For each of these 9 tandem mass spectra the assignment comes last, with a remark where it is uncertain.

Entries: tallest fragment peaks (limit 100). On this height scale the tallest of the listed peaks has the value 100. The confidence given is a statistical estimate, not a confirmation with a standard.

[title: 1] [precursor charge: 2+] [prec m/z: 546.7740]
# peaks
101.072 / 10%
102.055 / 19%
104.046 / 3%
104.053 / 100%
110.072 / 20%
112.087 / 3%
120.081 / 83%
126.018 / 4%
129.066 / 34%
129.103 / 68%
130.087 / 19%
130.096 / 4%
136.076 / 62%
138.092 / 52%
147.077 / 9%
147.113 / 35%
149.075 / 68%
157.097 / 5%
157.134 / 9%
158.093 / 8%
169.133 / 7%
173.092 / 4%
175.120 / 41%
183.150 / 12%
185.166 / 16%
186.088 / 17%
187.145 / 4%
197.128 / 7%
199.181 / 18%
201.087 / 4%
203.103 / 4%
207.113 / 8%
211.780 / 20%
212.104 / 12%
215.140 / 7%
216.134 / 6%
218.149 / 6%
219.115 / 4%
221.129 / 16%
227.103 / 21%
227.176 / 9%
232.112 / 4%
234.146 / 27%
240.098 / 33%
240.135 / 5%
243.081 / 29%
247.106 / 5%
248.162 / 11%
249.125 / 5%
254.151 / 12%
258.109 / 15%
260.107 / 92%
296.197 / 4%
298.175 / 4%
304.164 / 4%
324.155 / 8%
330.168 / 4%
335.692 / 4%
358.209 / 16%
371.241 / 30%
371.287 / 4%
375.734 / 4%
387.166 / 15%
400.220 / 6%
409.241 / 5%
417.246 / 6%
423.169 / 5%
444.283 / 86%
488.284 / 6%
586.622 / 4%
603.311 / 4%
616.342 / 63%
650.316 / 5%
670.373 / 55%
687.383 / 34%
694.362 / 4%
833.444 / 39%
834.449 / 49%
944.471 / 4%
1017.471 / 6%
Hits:
- MQYPEPISK, high
Annotation:
147.113  y1
234.146  y2
444.283  y4
670.373  y6
335.692  y6(2+)
833.444  y7
260.107  b2
423.169  b3
129.103  y1-H2O
130.087  y1-NH3
216.134  y2-H2O
944.471  y8-NH3
243.081  b2-NH3
232.112  a2
298.175  int(PIS)
324.155  int(PEP)
101.072  immonium Q
102.055  immonium E
104.053  immonium M
136.076  immonium Y

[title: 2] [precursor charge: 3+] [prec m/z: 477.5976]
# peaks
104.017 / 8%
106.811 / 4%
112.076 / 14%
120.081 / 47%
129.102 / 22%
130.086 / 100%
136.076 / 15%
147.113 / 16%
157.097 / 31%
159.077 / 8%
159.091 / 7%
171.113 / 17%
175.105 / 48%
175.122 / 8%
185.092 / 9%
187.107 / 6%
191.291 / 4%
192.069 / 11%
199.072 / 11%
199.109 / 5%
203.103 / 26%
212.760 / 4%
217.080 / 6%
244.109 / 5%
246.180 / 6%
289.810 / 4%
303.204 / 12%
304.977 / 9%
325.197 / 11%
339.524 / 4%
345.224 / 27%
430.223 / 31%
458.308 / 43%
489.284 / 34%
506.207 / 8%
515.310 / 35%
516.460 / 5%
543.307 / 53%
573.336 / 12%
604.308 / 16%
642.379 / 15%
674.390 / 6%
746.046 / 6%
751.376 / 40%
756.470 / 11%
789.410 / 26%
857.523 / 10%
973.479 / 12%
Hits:
- RVC[+71.0371]LVDTDIGLR, fairly high
Annotation:
175.122  y1
345.224  y3
458.308  y4
573.336  y5
789.410  y7
430.223  b3
543.307  b4
642.379  b5
973.479  b8
120.081  b2-NH3(2+)
515.310  a4

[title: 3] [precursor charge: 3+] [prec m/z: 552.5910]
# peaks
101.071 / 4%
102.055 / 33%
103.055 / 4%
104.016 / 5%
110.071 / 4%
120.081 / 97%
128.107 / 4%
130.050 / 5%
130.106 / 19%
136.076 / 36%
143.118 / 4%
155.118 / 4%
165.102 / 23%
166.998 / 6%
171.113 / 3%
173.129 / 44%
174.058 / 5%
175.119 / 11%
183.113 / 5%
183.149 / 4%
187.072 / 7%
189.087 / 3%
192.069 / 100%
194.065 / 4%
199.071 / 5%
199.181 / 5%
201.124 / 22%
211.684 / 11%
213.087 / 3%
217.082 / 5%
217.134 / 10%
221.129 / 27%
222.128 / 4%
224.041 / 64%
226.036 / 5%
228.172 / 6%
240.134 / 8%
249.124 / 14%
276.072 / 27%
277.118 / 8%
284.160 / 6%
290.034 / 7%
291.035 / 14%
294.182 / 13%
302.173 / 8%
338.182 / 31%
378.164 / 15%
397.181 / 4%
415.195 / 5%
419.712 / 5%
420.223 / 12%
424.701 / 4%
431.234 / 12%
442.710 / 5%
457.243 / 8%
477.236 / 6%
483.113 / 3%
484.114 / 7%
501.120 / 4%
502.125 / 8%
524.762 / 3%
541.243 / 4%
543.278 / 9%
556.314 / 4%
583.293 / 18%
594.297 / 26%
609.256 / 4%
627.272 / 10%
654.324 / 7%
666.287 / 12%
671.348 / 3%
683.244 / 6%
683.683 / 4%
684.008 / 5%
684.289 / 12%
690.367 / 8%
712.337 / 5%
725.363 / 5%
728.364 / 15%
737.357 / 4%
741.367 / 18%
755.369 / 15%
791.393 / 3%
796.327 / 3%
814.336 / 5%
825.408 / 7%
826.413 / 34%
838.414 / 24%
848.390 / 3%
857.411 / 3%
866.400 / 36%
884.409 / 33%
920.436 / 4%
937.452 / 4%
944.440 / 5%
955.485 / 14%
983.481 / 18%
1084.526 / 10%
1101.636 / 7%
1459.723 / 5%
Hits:
- KGYAYESEGDVYFK, high
Annotation:
294.182  y2
457.243  y3
556.314  y4
671.348  y5
728.364  y6
857.411  y7
944.440  y8
420.223  b4
583.293  b5
712.337  b6
654.324  y5-NH3
102.055  immonium E
120.081  immonium F
136.076  immonium Y

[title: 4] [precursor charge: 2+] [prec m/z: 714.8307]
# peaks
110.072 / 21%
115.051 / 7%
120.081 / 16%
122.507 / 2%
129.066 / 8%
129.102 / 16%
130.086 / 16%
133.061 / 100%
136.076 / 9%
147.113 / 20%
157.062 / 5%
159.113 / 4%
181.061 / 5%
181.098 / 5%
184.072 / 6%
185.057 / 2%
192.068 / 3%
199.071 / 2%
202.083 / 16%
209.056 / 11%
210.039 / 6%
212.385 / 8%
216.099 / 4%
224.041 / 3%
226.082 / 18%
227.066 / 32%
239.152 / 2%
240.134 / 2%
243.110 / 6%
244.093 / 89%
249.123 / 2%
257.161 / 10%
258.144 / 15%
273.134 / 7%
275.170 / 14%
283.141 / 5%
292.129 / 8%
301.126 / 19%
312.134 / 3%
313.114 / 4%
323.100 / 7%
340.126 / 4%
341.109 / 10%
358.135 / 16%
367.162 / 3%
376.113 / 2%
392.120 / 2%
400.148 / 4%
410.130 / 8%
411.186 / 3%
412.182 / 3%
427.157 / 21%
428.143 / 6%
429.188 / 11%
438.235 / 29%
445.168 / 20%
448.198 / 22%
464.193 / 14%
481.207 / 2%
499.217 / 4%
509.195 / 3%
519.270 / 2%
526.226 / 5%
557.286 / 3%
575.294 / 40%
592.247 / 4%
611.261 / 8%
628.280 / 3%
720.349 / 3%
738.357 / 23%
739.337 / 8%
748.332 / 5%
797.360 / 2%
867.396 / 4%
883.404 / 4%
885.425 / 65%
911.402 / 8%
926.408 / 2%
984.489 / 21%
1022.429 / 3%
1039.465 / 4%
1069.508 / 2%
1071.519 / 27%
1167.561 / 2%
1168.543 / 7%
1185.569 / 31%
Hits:
- DQNSVFYHYQK, high
Annotation:
147.113  y1
275.170  y2
438.235  y3
575.294  y4
738.357  y5
885.425  y6
984.489  y7
1071.519  y8
1185.569  y9
244.093  b2
358.135  b3
445.168  b4
129.102  y1-H2O
130.086  y1-NH3
257.161  y2-H2O
258.144  y2-NH3
557.286  y4-H2O
1167.561  y9-H2O
1168.543  y9-NH3
226.082  b2-H2O
227.066  b2-NH3
340.126  b3-H2O
341.109  b3-NH3
427.157  b4-H2O
428.143  b4-NH3
526.226  b5-H2O
216.099  a2
184.072  int(NS-H2O)
202.083  int(NS)
243.110  int(QN)
292.129  int(YQ)
429.188  int(HYQ)
448.198  int(FYH)
464.193  int(YHY)
592.247  int(YHYQ)
611.261  int(FYHY)
110.072  immonium H
120.081  immonium F
136.076  immonium Y

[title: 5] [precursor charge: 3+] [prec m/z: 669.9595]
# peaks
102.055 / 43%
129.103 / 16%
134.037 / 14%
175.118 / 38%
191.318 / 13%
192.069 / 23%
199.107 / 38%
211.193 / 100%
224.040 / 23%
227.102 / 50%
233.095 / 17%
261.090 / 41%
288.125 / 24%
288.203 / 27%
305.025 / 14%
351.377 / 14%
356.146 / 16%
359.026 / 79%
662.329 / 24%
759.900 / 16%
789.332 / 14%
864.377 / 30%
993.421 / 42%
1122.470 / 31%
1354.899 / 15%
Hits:
- MEIGSAEAPEESDNMEIR, fairly high
Annotation:
175.118  y1
288.203  y2
662.329  y5
864.377  y7
993.421  y8
1122.470  y9
261.090  b2
789.332  b8
233.095  a2
356.146  int(PEE)
102.055  immonium E

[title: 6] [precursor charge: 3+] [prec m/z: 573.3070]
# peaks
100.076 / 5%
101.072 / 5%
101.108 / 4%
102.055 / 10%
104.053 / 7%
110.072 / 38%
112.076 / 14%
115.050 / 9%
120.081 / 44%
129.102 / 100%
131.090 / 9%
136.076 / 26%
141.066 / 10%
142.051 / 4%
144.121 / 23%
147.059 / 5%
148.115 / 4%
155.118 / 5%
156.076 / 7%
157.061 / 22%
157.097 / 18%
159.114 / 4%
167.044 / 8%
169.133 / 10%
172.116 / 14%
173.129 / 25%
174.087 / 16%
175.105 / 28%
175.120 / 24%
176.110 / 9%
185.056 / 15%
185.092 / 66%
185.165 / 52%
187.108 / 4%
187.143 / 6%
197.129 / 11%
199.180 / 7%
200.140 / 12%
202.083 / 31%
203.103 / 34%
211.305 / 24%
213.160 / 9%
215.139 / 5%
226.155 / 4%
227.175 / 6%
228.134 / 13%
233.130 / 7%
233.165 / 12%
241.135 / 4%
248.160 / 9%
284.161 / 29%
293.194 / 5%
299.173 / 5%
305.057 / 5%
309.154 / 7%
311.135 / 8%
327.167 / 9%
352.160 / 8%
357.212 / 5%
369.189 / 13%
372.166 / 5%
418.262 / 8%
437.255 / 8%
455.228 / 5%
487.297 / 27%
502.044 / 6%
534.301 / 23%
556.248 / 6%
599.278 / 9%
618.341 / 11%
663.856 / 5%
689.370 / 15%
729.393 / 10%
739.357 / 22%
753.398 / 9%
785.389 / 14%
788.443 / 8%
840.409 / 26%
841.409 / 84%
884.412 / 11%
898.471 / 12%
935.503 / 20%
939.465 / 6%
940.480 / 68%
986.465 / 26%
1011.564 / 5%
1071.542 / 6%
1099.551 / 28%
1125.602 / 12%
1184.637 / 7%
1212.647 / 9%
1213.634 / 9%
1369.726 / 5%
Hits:
- VIDGNNGLFVAMPSKR, fairly high
Annotation:
175.120  y1
487.297  y4
618.341  y5
689.370  y6
788.443  y7
935.503  y8
213.160  b2
185.165  a2
101.108  immonium K
104.053  immonium M
120.081  immonium F

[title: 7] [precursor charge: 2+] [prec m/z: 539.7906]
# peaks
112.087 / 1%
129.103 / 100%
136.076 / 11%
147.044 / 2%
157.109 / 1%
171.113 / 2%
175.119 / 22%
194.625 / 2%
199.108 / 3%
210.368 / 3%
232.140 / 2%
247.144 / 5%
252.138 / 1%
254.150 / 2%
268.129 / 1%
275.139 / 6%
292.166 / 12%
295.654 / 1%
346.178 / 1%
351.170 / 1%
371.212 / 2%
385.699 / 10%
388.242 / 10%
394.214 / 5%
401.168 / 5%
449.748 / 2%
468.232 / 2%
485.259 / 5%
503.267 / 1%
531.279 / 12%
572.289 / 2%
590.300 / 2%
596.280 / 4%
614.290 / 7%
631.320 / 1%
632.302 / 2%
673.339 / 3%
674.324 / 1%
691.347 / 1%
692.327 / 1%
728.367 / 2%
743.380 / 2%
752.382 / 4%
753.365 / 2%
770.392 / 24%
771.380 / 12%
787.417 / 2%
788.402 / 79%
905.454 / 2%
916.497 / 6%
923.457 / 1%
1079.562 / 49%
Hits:
- YKPTSNGRR, fairly high
Annotation:
175.119  y1
388.242  y3
787.417  y7
394.214  y7(2+)
292.166  b2
691.347  b6
346.178  b6(2+)
157.109  y1-H2O
485.259  y4-NH3
572.289  y5-NH3
770.392  y7-NH3
385.699  y7-NH3(2+)
449.748  y8-NH3(2+)
275.139  b2-NH3
371.212  b3-H2O
673.339  b6-H2O
531.279  p-NH3(2+)
112.087  immonium R-NH3
136.076  immonium Y

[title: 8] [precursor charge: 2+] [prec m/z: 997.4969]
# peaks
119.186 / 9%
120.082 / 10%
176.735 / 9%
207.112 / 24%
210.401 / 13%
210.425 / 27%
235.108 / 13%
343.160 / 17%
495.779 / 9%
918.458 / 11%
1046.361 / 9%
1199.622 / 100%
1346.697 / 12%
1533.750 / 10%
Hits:
- SFAGVDAFPIALNTNDVDK, low
Annotation:
918.458  y8
1199.622  y11
1346.697  y12
235.108  b2
207.112  a2
343.160  int(AGVD)
120.082  immonium F

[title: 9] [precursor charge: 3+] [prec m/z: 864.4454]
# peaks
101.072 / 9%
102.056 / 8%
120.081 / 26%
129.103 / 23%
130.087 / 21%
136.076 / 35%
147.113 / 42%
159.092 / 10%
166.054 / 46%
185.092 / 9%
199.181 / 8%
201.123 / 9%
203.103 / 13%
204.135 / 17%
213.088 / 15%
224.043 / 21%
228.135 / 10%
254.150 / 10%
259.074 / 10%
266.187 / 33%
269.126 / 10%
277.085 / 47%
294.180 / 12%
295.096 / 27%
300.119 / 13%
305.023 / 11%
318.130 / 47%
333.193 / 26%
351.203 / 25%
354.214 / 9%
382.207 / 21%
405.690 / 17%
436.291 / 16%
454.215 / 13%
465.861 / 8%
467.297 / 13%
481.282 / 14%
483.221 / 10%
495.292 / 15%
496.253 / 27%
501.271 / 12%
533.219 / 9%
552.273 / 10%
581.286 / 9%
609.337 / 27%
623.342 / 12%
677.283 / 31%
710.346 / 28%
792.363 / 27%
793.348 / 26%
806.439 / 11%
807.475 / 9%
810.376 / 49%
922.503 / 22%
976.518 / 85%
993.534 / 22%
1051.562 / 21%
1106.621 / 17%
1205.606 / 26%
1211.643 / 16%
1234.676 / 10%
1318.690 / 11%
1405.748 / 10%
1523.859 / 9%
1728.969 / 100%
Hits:
- QHFHIM(ox)PPVGLLNDPNGVIYWK, fairly high
Annotation:
147.113  y1
333.193  y2
496.253  y3
609.337  y4
976.518  y8
1205.606  y10
1318.690  y11
810.376  b6
405.690  b6(2+)
454.215  b7(2+)
552.273  b9(2+)
129.103  y1-H2O
130.087  y1-NH3
533.219  b4-NH3
792.363  b6-H2O
793.348  b6-NH3
101.072  a1
254.150  int(PVG)
269.126  int(PNG)
294.180  int(PPV)
351.203  int(PPVG)
120.081  immonium F
136.076  immonium Y
159.092  immonium W

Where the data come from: The sample material stems from Bacillus subtilis subsp. subtilis str. 168. The proteins had been digested by trypsin. Spectra from Q Exactive.